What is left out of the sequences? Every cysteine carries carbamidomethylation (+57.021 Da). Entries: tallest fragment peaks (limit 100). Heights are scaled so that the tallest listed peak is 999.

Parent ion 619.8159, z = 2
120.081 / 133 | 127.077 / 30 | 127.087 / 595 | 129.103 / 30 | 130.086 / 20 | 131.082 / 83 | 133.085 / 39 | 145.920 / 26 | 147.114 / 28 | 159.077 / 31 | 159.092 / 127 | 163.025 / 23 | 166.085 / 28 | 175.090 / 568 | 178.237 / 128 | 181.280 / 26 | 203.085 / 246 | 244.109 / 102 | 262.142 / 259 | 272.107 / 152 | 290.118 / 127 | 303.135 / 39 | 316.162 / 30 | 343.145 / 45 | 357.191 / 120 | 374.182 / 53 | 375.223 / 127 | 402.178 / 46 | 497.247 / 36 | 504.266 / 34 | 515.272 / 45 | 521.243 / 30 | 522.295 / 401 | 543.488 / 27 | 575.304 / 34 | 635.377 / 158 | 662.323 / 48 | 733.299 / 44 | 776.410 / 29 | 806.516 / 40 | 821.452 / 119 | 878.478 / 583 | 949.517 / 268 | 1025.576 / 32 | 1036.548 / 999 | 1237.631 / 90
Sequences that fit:
* AMSAGWIFIDK, 99%
Calculated monoisotopic mass: 1237.6165 Da | Bond coverage: 9 of 10 | Protein: phenylalanine--tRNA ligase (LOC113496381, A0A7E5VSX5) | Observed mass: 1237.617 Da | Order taken from the database: A1-M2
Annotation:
120.08: imm. F
129.10: y1-H2O
130.09: y1-NH3
131.08: SA-CO internal
147.11: y1
159.08: SA internal
159.09: imm. W
175.09: a2
203.09: b2
244.11: GW internal
262.14: y2
272.11: b3-H2O
290.12: b3
343.15: b4-H2O
357.19: GWI internal
375.22: y3
402.18: SAGW internal
522.30: y4
635.38: y5
821.45: y6
878.48: y7
949.52: y8
1036.55: y9

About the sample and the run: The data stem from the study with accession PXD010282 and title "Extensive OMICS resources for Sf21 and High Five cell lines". Species listed for the study: Spodoptera frugiperda and Trichoplusia ni. Conditions of this sample: strain: High Five; material: cells; extract: tryptic peptides, high pH reversed-phase prefractionated; method: MaxQuant Andromeda peak list, HCD FTMS. The digest was prepared with trypsin. Multiply charged fragments may be listed at their singly charged m/z, since the data were charge-deconvoluted.